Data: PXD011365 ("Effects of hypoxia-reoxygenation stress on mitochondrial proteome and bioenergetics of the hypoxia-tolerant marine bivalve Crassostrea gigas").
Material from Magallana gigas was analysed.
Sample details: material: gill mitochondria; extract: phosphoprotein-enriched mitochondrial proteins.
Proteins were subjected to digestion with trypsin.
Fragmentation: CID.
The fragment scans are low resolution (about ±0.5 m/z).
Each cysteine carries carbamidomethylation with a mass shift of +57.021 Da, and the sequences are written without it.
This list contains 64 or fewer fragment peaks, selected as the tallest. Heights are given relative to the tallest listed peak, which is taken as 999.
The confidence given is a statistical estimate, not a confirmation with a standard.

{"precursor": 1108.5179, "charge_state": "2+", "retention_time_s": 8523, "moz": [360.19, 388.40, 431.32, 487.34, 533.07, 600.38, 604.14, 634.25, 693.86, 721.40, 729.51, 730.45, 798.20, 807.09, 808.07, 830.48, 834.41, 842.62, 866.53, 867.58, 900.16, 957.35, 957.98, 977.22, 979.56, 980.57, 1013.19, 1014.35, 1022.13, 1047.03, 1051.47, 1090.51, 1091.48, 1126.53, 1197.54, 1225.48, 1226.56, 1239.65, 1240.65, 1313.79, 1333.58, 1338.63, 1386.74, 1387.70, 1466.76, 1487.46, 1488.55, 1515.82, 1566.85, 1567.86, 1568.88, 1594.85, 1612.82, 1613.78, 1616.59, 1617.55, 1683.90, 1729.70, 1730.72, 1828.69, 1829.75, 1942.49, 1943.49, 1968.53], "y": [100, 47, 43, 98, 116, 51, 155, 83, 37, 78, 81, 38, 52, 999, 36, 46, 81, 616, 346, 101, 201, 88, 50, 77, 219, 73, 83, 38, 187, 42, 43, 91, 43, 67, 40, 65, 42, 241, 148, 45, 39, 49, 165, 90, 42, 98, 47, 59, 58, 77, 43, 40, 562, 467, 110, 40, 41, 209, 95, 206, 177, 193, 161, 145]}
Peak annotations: 388.40 y3, 487.34 y4, 600.38 y5, 729.51 y6, 866.53 y7, 979.56 y8, 1239.65 y10, 1386.74 y11, 693.86 y11^2+, 1515.82 y12, 1612.82 y13, 807.09 y13^2+, 1683.90 y14, 842.62 y14^2+, 900.16 y15^2+, 957.35 y16^2+, 1022.13 y17^2+, 533.07 b4, 604.14 b5, 977.22 b8, 1487.46 b12, 1616.59 b13, 1729.70 b14, 1828.69 b15, 1594.85 y13-18, 1013.19 y17-18^2+, 730.45 y6 isotope, 867.58 y7 isotope, 980.57 y8 isotope, 1240.65 y10 isotope, 1387.70 y11 isotope, 1488.55 b12 isotope, 1613.78 y13 isotope, 1617.55 b13 isotope, 1730.72 b14 isotope, 1829.75 b15 isotope
Peptide: (ac)-MEDDAPEFMEIHEIVIQK 0.99
Error: +1.6 ppm
Share of listed intensity explained: 77%
Precursor neutral mass: 2215.021 Da
Residues the ladder does not order: M9-E10, I16-K18